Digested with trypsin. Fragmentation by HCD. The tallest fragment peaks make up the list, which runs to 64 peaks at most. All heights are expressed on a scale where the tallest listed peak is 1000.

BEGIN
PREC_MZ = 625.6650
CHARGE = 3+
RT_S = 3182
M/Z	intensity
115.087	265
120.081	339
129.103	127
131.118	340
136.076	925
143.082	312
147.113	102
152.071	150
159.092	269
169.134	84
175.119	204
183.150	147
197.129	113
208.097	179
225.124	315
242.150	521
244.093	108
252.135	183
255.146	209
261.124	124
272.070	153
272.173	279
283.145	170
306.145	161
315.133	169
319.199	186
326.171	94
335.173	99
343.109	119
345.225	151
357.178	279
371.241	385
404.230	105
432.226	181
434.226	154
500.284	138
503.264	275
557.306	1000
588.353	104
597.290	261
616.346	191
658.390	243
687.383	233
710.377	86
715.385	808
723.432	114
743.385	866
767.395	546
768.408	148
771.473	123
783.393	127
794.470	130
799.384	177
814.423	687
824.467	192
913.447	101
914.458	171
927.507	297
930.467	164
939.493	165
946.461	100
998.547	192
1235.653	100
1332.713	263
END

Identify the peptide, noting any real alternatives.
LQDAPPGTPAIAWGEVPR
Match confidence: 99%

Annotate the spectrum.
{"159.092": "immonium W", "169.134": "int. VP-CO", "175.119": "y1", "197.129": "int. VP", "225.124": "b2-NH3", "242.150": "b2", "244.093": "int. QD", "252.135": "int. PPG", "255.146": "y2-NH3", "272.173": "y2", "315.133": "int. QDA", "326.171": "int. EVP", "357.178": "b3", "371.241": "y3", "500.284": "y4", "557.306": "y5", "715.385": "y14-H2O++", "743.385": "y6", "814.423": "y7", "927.507": "y8", "930.467": "b10-H2O", "998.547": "y9", "1235.653": "y12-H2O", "1332.713": "y13-H2O"}

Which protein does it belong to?
Interleukin-27 receptor subunit alpha (IL27RA, Q6UWB1), residues 425 to 442.

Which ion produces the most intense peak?
The annotation at m/z 557.306 is y5, which stands for the last 5 residues (GEVPR), charge 1+.

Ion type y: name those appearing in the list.
y1, y2, y3, y4, y5, y6, y7, y8 and y9.